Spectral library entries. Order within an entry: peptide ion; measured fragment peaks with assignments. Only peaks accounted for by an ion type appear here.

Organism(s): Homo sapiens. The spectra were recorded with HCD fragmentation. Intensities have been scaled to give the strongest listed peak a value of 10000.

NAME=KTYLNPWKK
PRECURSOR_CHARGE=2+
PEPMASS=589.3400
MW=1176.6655
peak_mz      Abund        Ion
101.108      348          a1
129.102      10000        y1-18
130.086      854          y1-17
136.075      368          Y immonium
147.113      1556         y1
159.091      227          W immonium
230.150      376          b2
275.208      856          y2
284.138      862          PW internal
412.234      1205         PWK internal
558.339      1300         y4
580.332      406          precursor-18^2+
580.829      900          precursor-17^2+
603.312      901          b5-17
620.337      304          b5
672.384      469          y5
785.466      487          y6
903.460      329          b7
948.526      2661         y7
1031.563     892          b8
1049.585     2976         y8
Reliability: secure

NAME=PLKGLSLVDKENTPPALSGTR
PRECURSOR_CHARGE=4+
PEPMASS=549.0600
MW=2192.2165
peak_mz      Abund        Ion
141.102      586          PA-28 internal
158.092      535          y1-17
169.097      753          PA internal
173.128      568          LS-28 internal
175.119      1903         y1
183.149      469          a2
201.123      867          LS internal
211.144      533          b2
266.150      275          PPA internal
267.153      277          y5^2+
333.187      2507         y3
339.237      457          b3
351.201      1426         y7^2+
390.719      507          y8-18^2+
396.259      255          b4
399.727      4946         y8^2+
403.193      479          y4-17
420.219      8872         y4
509.344      712          b5
533.302      5767         y5
596.374      1445         b6
604.340      4678         y6
647.870      462          b12^2+
683.380      709          y7-18
689.387      2078         b13-18^2+
698.394      1926         b13^2+
698.895      2335         b13^2+ iso1
701.391      10000        y7
709.459      2087         b7
798.443      1145         y8
808.529      964          b8
830.963      293          b16^2+
831.463      537          b16^2+ iso1
923.554      582          b9
Reliability: secure

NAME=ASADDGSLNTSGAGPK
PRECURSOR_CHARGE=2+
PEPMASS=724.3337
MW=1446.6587
peak_mz      Abund        Ion
131.082      1410         a2
141.066      1393         b2-18
147.113      290          y1
159.077      2496         b2
187.072      1979         AD internal
189.088      1261         TS internal
212.103      2365         b3-18
244.167      1403         y2
274.104      1804         SAD internal
288.084      536          DDG internal
301.187      2847         y3
302.099      749          ADD internal
345.141      712          b4
357.180      379          y8-18^2+
372.226      1277         y4
375.115      375          DDGS internal
429.248      3059         y5
442.156      407          b5-18
460.167      542          b5
499.175      345          b6-18
516.278      3796         y6
586.211      372          b7-18
599.311      442          y7-18
604.223      383          b7
617.325      4373         y7
713.363      504          y8-18
714.339      2236         y8-17
731.369      10000        y8
827.432      613          y9-17
844.452      4995         y9
931.487      3940         y10
988.499      4160         y11
1103.527     2588         y12
1218.553     2174         y13
Reliability: secure